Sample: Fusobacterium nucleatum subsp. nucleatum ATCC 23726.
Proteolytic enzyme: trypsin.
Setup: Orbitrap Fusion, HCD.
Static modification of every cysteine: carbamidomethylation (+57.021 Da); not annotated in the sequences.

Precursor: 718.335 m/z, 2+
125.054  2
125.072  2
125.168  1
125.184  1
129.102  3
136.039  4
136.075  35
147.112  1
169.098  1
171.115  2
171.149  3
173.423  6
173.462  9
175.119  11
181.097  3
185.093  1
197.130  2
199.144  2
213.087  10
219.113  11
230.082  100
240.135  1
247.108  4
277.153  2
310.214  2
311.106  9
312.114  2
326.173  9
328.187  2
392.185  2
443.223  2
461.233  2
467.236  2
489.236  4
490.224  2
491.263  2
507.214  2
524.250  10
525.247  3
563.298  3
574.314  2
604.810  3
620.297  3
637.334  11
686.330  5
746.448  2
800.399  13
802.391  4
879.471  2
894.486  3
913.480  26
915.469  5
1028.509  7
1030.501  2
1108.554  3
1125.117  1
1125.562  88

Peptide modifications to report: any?
Yes, modified as follows: oxidation on M2.

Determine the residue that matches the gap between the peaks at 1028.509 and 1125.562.
A difference of 97.053 is observed; it matches proline (P), residue mass 97.053.

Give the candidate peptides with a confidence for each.
#1 YM(ox)PDLYLGYER (99%)

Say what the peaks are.
y9: 1125.562
Y immonium: 136.075
y7: 913.480
y6: 800.399
y1: 175.119
y5: 637.334
int(PD): 213.087
y4: 524.250
int(PDL): 326.173
b2: 311.106
y8: 1028.509
b2-CH4SO: 247.108
int(PDLY): 489.236
y5-NH3: 620.297
int(LG): 171.115
y6-NH3++: 392.185
y4-NH3: 507.214
int(PD-CO): 185.093